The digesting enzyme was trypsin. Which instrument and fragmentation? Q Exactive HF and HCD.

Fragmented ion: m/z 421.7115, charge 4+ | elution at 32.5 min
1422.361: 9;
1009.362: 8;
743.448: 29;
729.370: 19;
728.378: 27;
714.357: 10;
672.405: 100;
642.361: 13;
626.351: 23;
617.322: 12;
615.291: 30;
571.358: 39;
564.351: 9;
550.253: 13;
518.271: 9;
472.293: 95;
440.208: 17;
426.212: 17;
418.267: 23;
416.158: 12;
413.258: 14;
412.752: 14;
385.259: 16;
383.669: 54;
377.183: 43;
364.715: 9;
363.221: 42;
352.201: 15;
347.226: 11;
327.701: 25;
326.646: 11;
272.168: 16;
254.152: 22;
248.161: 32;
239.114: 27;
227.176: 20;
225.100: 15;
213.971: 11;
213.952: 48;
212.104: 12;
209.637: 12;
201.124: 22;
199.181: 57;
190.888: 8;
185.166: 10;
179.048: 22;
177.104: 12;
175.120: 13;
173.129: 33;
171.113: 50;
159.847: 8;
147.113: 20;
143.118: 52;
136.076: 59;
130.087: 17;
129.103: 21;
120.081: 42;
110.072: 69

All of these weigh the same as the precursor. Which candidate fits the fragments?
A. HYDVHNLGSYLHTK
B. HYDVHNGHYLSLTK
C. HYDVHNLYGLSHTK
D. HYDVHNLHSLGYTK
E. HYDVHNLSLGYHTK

Best fit: C
Matched b and y ions: 6 for A, 5 for B, 8 for C, 6 for D and 6 for E.

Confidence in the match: near certain
Peak labels: 110.072 -> immonium H; 136.076 -> immonium Y; 383.669 -> b6^2+; 248.161 -> y2; 129.103 -> y1-H2O; 147.113 -> y1; 130.087 -> y1-NH3; 440.208 -> b7^2+; 642.361 -> y6; 550.253 -> b9^2+; 416.158 -> b3; 326.646 -> b5^2+